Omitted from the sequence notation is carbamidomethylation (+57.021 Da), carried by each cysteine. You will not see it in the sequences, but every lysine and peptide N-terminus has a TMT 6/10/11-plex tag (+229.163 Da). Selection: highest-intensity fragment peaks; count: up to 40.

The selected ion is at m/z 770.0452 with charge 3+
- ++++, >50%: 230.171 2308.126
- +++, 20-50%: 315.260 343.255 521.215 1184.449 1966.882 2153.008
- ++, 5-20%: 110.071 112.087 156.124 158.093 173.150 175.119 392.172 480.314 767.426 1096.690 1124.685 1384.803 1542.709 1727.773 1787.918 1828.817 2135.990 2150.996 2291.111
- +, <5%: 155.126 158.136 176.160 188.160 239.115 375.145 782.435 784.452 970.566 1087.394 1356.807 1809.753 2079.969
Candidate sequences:
* IHTGEKPYQCDECGR (95%)
Elemental formula: C91[13C]8H156N26[15N]2O31S2 | Calculated mass: 2307.1142 Da | Share of listed intensity explained: 71% | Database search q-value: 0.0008 | Source protein: Zinc finger protein 22 (ZNF22, P17026) | Protein positions: 132-146 | Organism: Homo sapiens | Observed mass: 2307.114 Da | Residues the ladder does not order: G4-E5, Q9-D11, C13-G14
Interpreted peaks: p 2308.126 | tag ion 230.171 | b_1 343.255 | y_9 1184.449 | y_4 521.215 | a_1 315.260 | b_6 1124.685 | y_1 175.119 | imm H 110.071 | y_13 1828.817 | b_2 480.314 | b_11 1787.918 | y_12 1727.773 | y_3 392.172 | y_1-NH3 158.093 | a_6 1096.690 | b_8 1384.803 | imm R-NH3 112.087 | b_5 767.426 | y_8 1087.394 | y_3-NH3 375.145 | a_8 1356.807

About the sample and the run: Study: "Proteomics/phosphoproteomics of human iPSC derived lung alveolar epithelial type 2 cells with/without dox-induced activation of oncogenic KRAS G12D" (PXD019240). This one is from Homo sapiens. Conditions of this sample: strain: iPSC line with NKX2-1 GFP and SFTPC tdTomato reporters; material: iPSC-derived alveolar epithelial type 2 cells; genotype: doxycycline-inducible KRAS G12D in AAVS1; extract: whole proteome; tmt mix: doxycycline vs vehicle. Peptides were generated by digestion with trypsin. Spectrometer: Q Exactive HF-X. These are deconvoluted peaks, so an ion of higher charge, the precursor included, can appear at its 1+ m/z.